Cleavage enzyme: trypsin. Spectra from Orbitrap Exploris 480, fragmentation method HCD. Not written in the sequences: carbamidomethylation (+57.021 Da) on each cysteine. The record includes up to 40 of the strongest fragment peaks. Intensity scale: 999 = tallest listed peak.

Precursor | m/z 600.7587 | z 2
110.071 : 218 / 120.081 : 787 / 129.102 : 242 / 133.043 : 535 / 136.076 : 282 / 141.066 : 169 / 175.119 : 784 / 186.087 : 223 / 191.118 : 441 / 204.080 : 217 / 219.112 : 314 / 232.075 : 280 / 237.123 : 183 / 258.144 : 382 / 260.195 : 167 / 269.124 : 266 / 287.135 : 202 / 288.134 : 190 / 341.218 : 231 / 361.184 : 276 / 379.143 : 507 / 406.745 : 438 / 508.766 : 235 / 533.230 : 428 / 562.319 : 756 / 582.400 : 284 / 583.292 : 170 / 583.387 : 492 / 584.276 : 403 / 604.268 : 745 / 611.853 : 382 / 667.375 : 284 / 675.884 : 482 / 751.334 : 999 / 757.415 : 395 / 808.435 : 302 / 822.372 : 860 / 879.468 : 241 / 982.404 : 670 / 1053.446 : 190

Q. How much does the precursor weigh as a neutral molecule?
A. 1199.503 Da, calculated as (m/z − 1.00728) × 2.

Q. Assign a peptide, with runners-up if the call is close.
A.
#1 FACAFAGDGER [confident]

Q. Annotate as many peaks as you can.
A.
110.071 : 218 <none> / 120.081 : 787 <imm F> / 129.102 : 242 <none> / 133.043 : 535 <imm C(cam)> / 136.076 : 282 <none> / 141.066 : 169 <none> / 175.119 : 784 <y1> / 186.087 : 223 <none> / 191.118 : 441 <a2> / 204.080 : 217 <int(AC-CO)> / 219.112 : 314 <b2> / 232.075 : 280 <int(AC)> / 237.123 : 183 <none> / 258.144 : 382 <none> / 260.195 : 167 <none> / 269.124 : 266 <none> / 287.135 : 202 <y2-NH3> / 288.134 : 190 <none> / 341.218 : 231 <none> / 361.184 : 276 <y3> / 379.143 : 507 <b3> / 406.745 : 438 <none> / 508.766 : 235 <none> / 533.230 : 428 <y5> / 562.319 : 756 <none> / 582.400 : 284 <none> / 583.292 : 170 <none> / 583.387 : 492 <none> / 584.276 : 403 <none> / 604.268 : 745 <y6> / 611.853 : 382 <none> / 667.375 : 284 <none> / 675.884 : 482 <none> / 751.334 : 999 <y7> / 757.415 : 395 <none> / 808.435 : 302 <none> / 822.372 : 860 <y8> / 879.468 : 241 <none> / 982.404 : 670 <y9> / 1053.446 : 190 <y10>

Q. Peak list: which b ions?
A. b2 and b3.